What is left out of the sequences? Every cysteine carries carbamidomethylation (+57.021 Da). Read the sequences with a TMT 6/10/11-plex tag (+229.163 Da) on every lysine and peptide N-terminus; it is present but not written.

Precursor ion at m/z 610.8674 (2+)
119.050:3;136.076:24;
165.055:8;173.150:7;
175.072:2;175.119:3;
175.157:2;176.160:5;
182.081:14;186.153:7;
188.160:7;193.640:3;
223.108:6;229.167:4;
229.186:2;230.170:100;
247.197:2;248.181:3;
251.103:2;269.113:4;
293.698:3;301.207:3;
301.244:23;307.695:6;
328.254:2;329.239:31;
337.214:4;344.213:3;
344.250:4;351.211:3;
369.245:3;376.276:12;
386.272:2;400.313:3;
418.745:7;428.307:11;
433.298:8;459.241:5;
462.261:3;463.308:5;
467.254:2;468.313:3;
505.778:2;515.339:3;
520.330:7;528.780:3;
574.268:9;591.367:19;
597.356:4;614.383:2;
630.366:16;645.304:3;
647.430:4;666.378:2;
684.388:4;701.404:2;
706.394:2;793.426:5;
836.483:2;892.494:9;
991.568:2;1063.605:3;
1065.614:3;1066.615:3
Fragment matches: 230.170 tag ion, 301.244 a1, 329.239 b1, 376.276 y1, 400.313 a2, 428.307 b2, 433.298 y2, 515.339 b3, 520.330 y3, 591.367 y4, 630.366 b4, 701.404 b5, 706.394 y5, 793.426 y6, 892.494 y7
Candidates, best first: {"VVSDASGK": "firm"}
Molecular formula: C47[13C]8H95N11[15N]2O17 | Monoisotopic mass: 1219.7178 Da | Precursor error: +2.0 ppm | Backbone bonds with an ion: 7 of 7

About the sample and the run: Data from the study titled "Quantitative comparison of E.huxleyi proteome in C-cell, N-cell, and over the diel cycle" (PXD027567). The sample is from Emiliania huxleyi. Digestion protease: trypsin. Instrument: Q Exactive HF (fragmentation by HCD).